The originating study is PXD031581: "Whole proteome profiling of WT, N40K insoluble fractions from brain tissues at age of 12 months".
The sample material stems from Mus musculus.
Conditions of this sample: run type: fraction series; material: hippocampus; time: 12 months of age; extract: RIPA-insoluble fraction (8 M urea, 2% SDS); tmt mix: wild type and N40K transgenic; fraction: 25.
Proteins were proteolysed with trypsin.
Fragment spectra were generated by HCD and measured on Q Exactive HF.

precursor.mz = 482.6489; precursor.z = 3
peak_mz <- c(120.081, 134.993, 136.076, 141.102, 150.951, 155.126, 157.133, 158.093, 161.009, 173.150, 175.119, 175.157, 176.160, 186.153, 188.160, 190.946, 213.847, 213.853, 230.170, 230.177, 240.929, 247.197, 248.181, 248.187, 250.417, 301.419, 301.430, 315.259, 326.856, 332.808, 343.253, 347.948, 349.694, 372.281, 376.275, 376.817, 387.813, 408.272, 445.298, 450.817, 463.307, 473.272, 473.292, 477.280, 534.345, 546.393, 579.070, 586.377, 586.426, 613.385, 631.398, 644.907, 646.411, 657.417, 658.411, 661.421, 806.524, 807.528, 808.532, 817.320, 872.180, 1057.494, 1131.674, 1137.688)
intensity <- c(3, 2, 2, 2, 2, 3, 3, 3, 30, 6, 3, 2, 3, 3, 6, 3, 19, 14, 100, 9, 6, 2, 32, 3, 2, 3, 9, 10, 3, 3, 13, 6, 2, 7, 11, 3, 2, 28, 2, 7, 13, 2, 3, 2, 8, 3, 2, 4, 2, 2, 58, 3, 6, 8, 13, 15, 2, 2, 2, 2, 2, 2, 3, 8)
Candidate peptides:
1. [+229.1629]-IK[+229.1629]DPASK[+229.1629] 95%
Elemental formula: C57[13C]12H119N12[15N]3O17 | Monoisotopic mass: 1444.9222 Da | Precursor mass error: +1.8 ppm | Matched intensity: 46% | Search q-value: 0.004 | From protein: Lysosomal alpha-glucosidase (Gaa, P70699) | Residues: 183-189 | Species: Mus musculus | Order taken from the database: K2-D3
Ion assignments: 376.275 -> y1 | 463.307 -> y2 | 534.345 -> y3 | 631.398 -> y4 | 343.253 -> b1 | 408.272 -> b3²⁺ | 445.298 -> y2-H2O | 613.385 -> y4-H2O | 315.259 -> a1 | 230.170 -> tag ion